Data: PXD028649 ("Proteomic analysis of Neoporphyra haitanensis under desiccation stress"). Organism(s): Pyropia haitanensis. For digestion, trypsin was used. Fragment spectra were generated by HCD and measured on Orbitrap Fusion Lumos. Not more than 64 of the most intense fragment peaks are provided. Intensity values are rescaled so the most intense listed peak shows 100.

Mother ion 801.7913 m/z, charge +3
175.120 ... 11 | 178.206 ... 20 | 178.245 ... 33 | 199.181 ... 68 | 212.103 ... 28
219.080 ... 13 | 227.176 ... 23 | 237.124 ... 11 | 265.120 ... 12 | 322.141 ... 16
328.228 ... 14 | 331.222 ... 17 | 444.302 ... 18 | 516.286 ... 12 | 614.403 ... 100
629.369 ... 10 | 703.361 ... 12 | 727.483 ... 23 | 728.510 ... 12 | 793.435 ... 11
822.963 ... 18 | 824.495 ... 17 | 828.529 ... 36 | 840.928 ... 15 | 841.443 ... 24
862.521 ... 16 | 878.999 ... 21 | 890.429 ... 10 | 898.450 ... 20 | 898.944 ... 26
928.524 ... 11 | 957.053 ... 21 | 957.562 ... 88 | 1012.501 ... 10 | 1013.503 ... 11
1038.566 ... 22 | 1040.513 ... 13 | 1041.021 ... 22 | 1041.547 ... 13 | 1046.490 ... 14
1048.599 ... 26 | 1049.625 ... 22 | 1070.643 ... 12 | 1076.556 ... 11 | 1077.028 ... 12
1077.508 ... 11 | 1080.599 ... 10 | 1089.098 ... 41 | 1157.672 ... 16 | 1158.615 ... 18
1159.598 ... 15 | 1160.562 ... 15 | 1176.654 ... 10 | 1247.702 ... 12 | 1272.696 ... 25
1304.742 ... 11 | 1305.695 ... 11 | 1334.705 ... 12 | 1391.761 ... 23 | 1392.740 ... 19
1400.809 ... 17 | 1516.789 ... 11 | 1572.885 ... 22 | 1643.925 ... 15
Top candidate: LITYGVLAGDKDSIETIGIIGVR
ID confidence: 99%
Molecular formula: C108H183N27O34; Theoretical neutral mass: 2402.3421 Da; Mass error: +4.2 ppm; Bonds covered: 16 of 22; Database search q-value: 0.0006; Observed mass: 2402.352 Da
Fragment matches: 175.120 y1, 199.181 a2, 227.176 b2, 237.124 int(TY-CO), 265.120 int(TY), 322.141 int(TYG), 328.228 b3, 614.403 y6, 629.369 b6-H2O, 727.483 y7, 828.529 y8, 878.999 y17^2, 928.524 y18^2, 957.053 y19^2, 957.562 y9, 1038.566 y20^2, 1070.643 y10, 1080.599 y21-NH3^2, 1089.098 y21^2, 1157.672 y11, 1272.696 y12, 1400.809 y13, 1572.885 y15, 1643.925 y16